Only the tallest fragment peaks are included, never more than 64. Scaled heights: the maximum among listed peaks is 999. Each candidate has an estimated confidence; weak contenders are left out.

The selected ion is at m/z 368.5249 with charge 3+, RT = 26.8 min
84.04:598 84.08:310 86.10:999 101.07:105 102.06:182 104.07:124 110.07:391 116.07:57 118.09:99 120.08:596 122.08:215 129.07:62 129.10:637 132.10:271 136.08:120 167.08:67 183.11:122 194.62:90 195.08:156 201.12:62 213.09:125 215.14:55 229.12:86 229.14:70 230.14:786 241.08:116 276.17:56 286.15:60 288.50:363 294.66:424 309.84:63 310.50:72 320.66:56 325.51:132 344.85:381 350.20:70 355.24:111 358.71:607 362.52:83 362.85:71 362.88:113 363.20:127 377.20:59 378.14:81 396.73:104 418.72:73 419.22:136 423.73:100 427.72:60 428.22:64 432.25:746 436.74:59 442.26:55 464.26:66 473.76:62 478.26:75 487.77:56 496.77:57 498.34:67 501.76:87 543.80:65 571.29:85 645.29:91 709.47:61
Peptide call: (-17.03)-QEFKEGRRA 99%
PTMs: cyclisation to pyroglutamate on the N-terminus; Molecular formula: C47H74N16O15; Monoisotopic mass: 1102.5520 Da; Explained intensity: 50%; Bonds covered: 5 of 8; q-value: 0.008; From protein: Actin-related protein 2/3 complex subunit 2 (ARPC2, O15144); Residues: 183-191; Species: Homo sapiens; Neutral mass: 1102.553 Da
Fragment ions:
* 230.14 = y4++
* 294.66 = y5++
* 358.71 = y6++
* 432.25 = y7++
* 288.50 = y7+++
* 496.77 = y8++
* 241.08 = b2+
* 645.29 = b5+
* 442.26 = y4-NH3+
* 571.29 = y5-NH3+
* 286.15 = y5-NH3++
* 350.20 = y6-NH3++
* 423.73 = y7-NH3++
* 487.77 = y8-H2O++
* 84.04 = a1+
* 213.09 = a2+
* 362.52 = precursor-H2O+++
* 362.85 = precursor-NH3+++
* 276.17 = internal FK
* 84.08 = imm. K-NH3
* 101.07 = imm. Q
* 102.06 = imm. E
* 120.08 = imm. F

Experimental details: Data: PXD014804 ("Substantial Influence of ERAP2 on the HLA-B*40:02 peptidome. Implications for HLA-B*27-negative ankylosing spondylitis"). Sample from Homo sapiens. The sample: strain: HMy2.C1R transfected with HLA-B*40:02; material: B lymphoblastoid cells; extract: HLA class I-bound peptides (W6/32 immunoaffinity, acid elution). No protease was added before measurement. Mass spectrometer: Q Exactive. Fragmentation method: HCD.